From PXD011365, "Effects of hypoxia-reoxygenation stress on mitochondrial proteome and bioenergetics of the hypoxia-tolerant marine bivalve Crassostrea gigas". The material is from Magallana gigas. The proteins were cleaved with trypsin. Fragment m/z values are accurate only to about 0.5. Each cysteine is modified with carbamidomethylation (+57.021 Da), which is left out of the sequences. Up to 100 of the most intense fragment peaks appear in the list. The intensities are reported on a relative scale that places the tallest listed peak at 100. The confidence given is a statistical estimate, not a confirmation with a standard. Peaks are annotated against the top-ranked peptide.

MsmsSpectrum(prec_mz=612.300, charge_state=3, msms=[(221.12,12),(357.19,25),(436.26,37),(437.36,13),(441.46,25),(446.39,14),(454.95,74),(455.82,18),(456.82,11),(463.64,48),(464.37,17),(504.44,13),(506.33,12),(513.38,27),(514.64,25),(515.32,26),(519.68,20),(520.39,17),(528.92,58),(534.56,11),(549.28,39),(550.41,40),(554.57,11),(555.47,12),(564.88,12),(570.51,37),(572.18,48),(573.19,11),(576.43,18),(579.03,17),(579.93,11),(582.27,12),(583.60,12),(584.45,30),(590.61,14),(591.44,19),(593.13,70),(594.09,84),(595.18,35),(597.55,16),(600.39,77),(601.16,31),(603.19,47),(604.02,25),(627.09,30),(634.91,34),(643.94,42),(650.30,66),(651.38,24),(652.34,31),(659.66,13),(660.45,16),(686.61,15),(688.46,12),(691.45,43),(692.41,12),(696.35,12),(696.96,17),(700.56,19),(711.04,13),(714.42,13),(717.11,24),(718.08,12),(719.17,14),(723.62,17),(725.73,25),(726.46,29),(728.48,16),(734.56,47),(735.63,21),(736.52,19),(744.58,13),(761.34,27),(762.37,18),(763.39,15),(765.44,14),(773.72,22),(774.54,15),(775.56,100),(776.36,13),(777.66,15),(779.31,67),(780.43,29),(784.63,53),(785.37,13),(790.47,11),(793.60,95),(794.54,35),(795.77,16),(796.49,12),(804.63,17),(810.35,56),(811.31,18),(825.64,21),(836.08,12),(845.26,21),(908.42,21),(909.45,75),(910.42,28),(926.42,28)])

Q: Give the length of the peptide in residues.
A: The peptide is 15 residues long.

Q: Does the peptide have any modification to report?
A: No, there is none to report.

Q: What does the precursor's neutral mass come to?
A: Multiplying (m/z − 1.00728) by 3 gives a neutral mass of 1833.878 Da.

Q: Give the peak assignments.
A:
436.26  y3
437.36  y3+i
463.64  y7^2
513.38  y8^2
528.92  b9^2
549.28  y4
643.94  b11^2
650.30  y5
651.38  y5+i
700.56  b12^2
761.34  y6-H2O
779.31  y6
810.35  b7
811.31  b7+i
909.45  b8
910.42  b8+i
926.42  y7

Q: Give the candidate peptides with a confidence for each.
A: SEIHLTEVFETICEK 0.99

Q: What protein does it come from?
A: Saposin B-type domain-containing protein (A0A8W8IAL2), residues 72 to 86 (shared; other genes: 1).